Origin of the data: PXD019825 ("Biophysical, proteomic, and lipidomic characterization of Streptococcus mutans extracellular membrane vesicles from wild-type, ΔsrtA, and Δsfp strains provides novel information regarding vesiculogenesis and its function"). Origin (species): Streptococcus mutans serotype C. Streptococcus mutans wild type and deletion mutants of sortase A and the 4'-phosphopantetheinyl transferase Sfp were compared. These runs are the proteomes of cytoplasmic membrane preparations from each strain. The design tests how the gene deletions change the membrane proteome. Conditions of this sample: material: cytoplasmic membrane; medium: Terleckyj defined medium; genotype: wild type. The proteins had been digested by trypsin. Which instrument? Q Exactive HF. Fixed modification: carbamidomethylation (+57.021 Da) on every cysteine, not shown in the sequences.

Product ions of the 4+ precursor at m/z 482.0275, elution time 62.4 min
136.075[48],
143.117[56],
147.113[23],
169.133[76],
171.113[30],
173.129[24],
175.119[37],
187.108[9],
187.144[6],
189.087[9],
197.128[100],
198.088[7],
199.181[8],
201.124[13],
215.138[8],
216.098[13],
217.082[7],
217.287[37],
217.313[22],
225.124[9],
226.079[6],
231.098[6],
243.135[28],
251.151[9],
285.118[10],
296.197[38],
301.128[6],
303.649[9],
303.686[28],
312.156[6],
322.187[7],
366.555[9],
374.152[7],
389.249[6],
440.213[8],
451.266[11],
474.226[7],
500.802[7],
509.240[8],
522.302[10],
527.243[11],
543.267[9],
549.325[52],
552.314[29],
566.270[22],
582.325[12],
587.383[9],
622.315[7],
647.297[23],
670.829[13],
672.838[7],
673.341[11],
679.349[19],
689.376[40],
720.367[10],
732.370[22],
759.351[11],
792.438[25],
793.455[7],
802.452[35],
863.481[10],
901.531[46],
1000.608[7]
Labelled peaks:
| m/z | ion |
|---|---|
| 147.113 | y1 |
| 389.249 | y3 |
| 552.314 | y4 |
| 689.376 | y5 |
| 802.452 | y6 |
| 901.531 | y7 |
| 451.266 | y7++ |
| 1000.608 | y8 |
| 500.802 | y8++ |
| 549.325 | y9++ |
| 366.555 | y9+++ |
| 243.135 | b2 |
| 225.124 | b2-H2O |
| 312.156 | b3-H2O |
| 440.213 | b4-H2O |
| 527.243 | b5-H2O |
| 215.138 | a2 |
| 296.197 | internal PVV |
| 543.267 | internal HYNK |
| 136.075 | imm(Y) |
Putative peptide: ELSQSLGLPVVIHYNKK [very high]
Modified residues: none; Molecular formula: C88H145N23O25; Precursor mass error: +1.4 ppm; Share of listed intensity explained: 36%; Bonds covered: 9 of 16; Source protein: ParB/RepB/Spo0J family partition protein (IGS65_007605, A0AAX1K1B7); Species: Streptococcus mutans; Neutral mass: 1924.081 Da; Residues the ladder does not order: E1-L2, S3-L8, N15-K16